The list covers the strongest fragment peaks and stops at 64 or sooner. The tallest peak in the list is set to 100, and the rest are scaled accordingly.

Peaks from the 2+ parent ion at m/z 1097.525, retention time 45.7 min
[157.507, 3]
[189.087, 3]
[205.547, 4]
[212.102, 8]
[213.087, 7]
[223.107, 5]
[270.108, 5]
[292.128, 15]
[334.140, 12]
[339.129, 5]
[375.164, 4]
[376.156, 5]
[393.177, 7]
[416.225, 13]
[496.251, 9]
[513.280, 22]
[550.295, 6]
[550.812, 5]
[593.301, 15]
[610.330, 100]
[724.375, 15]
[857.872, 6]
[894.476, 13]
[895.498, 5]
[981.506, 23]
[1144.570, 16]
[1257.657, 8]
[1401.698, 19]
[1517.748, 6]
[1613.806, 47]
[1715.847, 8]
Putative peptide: TSYQTPDGSIYSGLNPPPGSR [confident]
Modifications: none | Calculated monoisotopic mass: 2193.0338 Da | Matched intensity: 86% | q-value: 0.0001 | Source protein: Oxygen-dependent choline dehydrogenase (MMYC01_203429, A0A175W912) | Residues: 103-123 | Species: Madurella mycetomatis | Measured neutral mass: 2193.035 Da
Annotation:
mz,ion
416.23,y4
513.28,y5
610.33,y6
724.38,y7
894.48,y9
981.51,y10
1144.57,y11
1257.66,y12
1401.70,y14
1613.81,y16
189.09,b2
496.25,y5-NH3
593.30,y6-NH3
334.14,b3-H2O
212.10,NP internal
213.09,PD internal
270.11,PDG internal
292.13,YQ internal
375.16,YQT-H2O internal
393.18,YQT internal

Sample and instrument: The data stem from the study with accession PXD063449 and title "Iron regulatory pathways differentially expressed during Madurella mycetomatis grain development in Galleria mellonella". Sample origin: Madurella mycetomatis. Sample details: strain: MM55; material: mycelia; treatment: iron limitation; time: 7 days; medium: iron-deplete yeast nitrogen base with glucose and glutamine, pH 6.5; extract: SDS lysate, FASP tryptic digest. The protease used was trypsin. Fragmentation by HCD; spectra measured on Q Exactive.